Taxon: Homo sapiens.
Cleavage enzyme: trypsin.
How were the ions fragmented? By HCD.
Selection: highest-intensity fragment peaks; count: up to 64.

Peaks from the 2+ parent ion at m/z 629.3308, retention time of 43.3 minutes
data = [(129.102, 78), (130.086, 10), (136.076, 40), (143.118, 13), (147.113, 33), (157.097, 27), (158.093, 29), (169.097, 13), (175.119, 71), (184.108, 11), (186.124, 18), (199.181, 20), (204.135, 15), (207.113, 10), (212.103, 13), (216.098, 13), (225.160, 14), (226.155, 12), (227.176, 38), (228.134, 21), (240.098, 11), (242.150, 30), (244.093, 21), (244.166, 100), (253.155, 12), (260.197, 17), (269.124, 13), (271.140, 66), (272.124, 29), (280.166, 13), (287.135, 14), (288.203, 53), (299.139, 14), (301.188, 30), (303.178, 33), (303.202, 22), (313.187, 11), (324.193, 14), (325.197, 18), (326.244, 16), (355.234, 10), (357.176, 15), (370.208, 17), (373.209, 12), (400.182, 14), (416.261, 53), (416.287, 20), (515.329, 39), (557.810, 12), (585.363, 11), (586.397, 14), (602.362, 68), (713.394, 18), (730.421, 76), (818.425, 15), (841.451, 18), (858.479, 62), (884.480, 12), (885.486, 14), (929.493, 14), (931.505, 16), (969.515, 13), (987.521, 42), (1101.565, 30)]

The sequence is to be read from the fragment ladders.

Taking the precursor at m/z 629.3308 with its charge of 2+, we get a neutral mass of 1256.647 Da.

Beginning at water plus a proton (19.018), read the y ions from the C-terminus:
y1 175.119: +156.101 = R
y2 303.178: +128.059 = Q
y3 416.261: +113.083 = L/I
y4 515.329: +99.068 = V
y5 602.362: +87.033 = S
y6 730.421: +128.059 = Q
y7 858.479: +128.058 = Q
y8 987.521: +129.042 = E
y9 1101.565: +114.044 = N
Difference between MH+ and the last y ion: 156.09 = a gap, perhaps R, or G + V

Beginning at a proton (1.007), read the b ions from the N-terminus:
b(n) 157.097: +156.090 = a gap, perhaps R, or G + V
b(n) 271.140: +114.043 = N
b(n) 400.182: +129.042 = E

Putting the steps together: <gap 156.090>NEQQSVLQR. This is not a full sequence. L stands for leucine or isoleucine, which have the same mass.

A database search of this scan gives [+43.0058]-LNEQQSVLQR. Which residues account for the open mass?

- [+43.0058]-L: calculated 156.090, observed 156.090
Total: 1256.647 Da calculated, 1256.647 Da from the precursor.

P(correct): 99%
Ion assignments: a1 (129.10) | b1 (157.10) | y1-NH3 (158.09) | y1 (175.12) | int. QS (216.10) | int. LQ (242.15) | int. NE (244.09) | b2 (271.14) | y2 (303.18) | b3 (400.18) | y3 (416.26) | y4 (515.33) | y5 (602.36) | y6-NH3 (713.39) | y6 (730.42) | y7-NH3 (841.45) | y7 (858.48) | y8-H2O (969.52) | y8 (987.52) | y9 (1101.57)